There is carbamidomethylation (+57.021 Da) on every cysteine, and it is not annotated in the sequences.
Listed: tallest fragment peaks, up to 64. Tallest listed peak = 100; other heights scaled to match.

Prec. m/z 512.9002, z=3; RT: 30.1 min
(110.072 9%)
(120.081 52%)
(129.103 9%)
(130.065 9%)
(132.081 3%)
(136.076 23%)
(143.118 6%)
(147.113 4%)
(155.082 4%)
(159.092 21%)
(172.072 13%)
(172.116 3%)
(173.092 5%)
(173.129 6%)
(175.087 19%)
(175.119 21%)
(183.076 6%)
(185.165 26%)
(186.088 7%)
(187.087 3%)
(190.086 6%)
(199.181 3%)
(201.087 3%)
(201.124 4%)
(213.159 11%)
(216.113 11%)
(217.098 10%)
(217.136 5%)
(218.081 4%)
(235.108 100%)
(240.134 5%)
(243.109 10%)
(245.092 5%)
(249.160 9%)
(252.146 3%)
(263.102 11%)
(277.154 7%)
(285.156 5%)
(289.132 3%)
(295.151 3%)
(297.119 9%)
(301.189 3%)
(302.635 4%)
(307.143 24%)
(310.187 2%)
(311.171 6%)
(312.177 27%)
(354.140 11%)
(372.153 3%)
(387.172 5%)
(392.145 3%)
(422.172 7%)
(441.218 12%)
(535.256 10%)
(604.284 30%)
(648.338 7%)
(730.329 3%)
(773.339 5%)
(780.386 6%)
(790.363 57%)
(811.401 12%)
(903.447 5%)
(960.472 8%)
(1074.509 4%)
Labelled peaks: {"y1 +R": 175.119, "y2 +H": 312.177, "y3 +E": 441.218, "y4 +Y": 604.284, "y5 +W": 790.363, "y6 +I": 903.447, "y7 +G": 960.472, "y8 +N": 1074.509, "b2 +DF": 263.102, "b3 +E": 392.145, "y2-NH3": 295.151, "y5-NH3": 773.339, "y5-NH3++": 387.172, "b2-H2O": 245.092, "a2": 235.108, "NG internal": 172.072, "EA-CO internal": 173.092, "EA-H2O internal": 183.076, "AN internal": 186.088, "EA internal": 201.087, "ANG internal": 243.109, "NGI internal": 285.156, "EANG internal": 372.153, "Imm-H": 110.072, "Imm-F": 120.081, "Imm-Y": 136.076, "Imm-W": 159.092}
Top candidate: DFEANGIWYEHR - confident, 99%
Mods: none | Chemical formula: C70H93N19O21 | Calculated mass: 1535.6793 Da | Share of listed intensity explained: 62% | Cleavages seen: 10 of 11 | Residues the ladder does not order: D1-F2
Another precursor seems to contribute: VLYLIDCK, 2+, precursor 512.28. Ions: y1 147.113, b2 213.159, y2 307.143, y3 422.172, y4 535.256, y5 648.338, y6 811.401

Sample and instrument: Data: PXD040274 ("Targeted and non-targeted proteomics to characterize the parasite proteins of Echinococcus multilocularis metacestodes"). The sample derives from Echinococcus multilocularis. Digestion was done with trypsin. Fragment ions were generated by HCD.